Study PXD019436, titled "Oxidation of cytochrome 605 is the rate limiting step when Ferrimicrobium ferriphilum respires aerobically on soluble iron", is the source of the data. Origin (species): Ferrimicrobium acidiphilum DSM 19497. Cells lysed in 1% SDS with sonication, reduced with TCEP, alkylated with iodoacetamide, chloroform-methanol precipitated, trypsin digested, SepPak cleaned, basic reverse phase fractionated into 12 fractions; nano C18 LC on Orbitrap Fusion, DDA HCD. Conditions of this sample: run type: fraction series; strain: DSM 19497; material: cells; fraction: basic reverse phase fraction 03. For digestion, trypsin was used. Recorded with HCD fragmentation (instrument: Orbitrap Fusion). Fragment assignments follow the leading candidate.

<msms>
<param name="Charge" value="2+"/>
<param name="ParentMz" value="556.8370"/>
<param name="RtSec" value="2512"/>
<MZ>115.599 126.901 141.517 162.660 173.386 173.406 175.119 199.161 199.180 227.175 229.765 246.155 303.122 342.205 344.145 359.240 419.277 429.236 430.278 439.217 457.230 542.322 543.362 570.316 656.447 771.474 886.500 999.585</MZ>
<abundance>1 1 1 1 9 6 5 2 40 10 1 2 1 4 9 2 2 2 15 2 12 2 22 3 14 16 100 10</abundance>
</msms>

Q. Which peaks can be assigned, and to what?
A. 175.119 y1; 199.180 a2; 227.175 b2; 246.155 y2; 342.205 b3; 344.145 int IN(deam)D; 359.240 y3; 429.236 a4; 430.278 y4; 439.217 b4-H2O; 457.230 b4; 542.322 a5; 543.362 y5; 570.316 b5; 656.447 y6; 771.474 y7; 886.500 y8; 999.585 y9

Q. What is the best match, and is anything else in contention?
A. LIN(deam)DLIALAR, 99%

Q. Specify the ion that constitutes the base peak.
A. m/z 886.500 corresponds to y8, i.e. the last 8 residues (NDLIALAR), charge 1+.

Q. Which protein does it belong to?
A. histidine kinase (cssS, A0A0D8FSL2), residues 292 to 301.